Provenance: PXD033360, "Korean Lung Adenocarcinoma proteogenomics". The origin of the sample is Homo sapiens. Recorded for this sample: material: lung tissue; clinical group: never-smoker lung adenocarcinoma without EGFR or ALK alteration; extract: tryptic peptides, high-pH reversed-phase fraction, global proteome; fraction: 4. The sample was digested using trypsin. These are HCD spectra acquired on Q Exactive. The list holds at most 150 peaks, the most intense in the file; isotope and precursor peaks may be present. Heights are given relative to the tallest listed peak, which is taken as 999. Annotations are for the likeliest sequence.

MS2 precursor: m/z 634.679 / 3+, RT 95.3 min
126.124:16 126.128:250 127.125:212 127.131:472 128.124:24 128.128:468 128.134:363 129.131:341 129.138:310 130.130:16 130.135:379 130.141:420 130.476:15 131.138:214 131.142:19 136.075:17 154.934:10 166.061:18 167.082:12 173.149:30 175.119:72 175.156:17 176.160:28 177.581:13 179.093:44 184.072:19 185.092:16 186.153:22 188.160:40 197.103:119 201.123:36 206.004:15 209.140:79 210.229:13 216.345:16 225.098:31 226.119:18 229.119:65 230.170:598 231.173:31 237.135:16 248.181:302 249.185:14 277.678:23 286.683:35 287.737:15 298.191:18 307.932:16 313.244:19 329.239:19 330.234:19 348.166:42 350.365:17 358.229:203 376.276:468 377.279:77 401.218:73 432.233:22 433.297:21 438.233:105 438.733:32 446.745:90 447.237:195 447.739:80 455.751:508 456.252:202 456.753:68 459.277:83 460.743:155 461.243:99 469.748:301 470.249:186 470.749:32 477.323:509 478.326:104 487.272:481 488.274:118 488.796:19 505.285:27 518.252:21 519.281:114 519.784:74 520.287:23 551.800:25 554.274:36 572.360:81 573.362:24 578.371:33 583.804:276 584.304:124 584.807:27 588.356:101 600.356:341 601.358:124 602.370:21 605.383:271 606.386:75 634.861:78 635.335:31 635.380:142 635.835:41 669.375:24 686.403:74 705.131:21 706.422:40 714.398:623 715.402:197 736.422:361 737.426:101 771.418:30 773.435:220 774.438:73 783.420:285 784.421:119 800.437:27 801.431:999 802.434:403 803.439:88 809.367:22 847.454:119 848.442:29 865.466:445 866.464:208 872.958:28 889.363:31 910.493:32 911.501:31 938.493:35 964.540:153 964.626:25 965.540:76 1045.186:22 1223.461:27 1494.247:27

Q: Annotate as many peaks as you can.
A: 126.124 [tag reporter] | 126.128 [tag reporter] | 127.125 [tag reporter] | 127.131 [tag reporter] | 128.124 [tag reporter] | 128.128 [tag reporter] | 128.134 [tag reporter] | 129.131 [tag reporter] | 129.138 [tag reporter] | 130.130 [tag reporter] | 130.135 [tag reporter] | 130.141 [tag reporter] | 131.138 [tag reporter] | 131.142 [tag reporter] | 197.103 [int. SH-CO] | 201.123 [int. VE-CO] | 209.140 [int. HV-CO] | 225.098 [int. SH] | 229.119 [int. VE] | 230.170 [intact tag] | 231.173 [intact tag 13C] | 237.135 [int. HV] | 330.234 [a1+] | 358.229 [b1+] | 376.276 [y1+] | 377.279 [y1+ 13C] | 459.277 [a2+] | 460.743 [b6-H2O++] | 461.243 [b6-H2O++ 13C] | 469.748 [b6++] | 470.249 [b6++ 13C] | 470.749 [b6++ 13C2] | 477.323 [y2+] | 478.326 [y2+ 13C] | 487.272 [b2+] | 488.274 [b2+ 13C] | 519.281 [b7++] | 519.784 [b7++ 13C] | 520.287 [b7++ 13C2] | 572.360 [a3+] | 573.362 [a3+ 13C] | 583.804 [b8++] | 584.304 [b8++ 13C] | 584.807 [b8++ 13C2] | 588.356 [y3-NH3+] | 600.356 [b3+] | 601.358 [b3+ 13C] | 605.383 [y3+] | 606.386 [y3+ 13C] | 686.403 [a4+] | 714.398 [b4+] | 715.402 [b4+ 13C] | 736.422 [y4+] | 737.426 [y4+ 13C] | 773.435 [a5+] | 774.438 [a5+ 13C] | 783.420 [b5-H2O+] | 784.421 [b5-H2O+ 13C] | 801.431 [b5+] | 802.434 [b5+ 13C] | 803.439 [b5+ 13C2] | 847.454 [y5-H2O+] | 848.442 [y5-NH3+] | 865.466 [y5+] | 866.464 [y5+ 13C] | 910.493 [a6+] | 911.501 [a6+ 13C] | 938.493 [b6+] | 964.540 [y6+] | 965.540 [y6+ 13C]

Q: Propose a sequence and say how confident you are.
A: {"[+229.1629]-QEINSHVEMQTK[+229.1629]": "99%"}

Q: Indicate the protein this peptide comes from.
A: Thyroxine-binding globulin (SERPINA7, P05543), residues 171 to 182.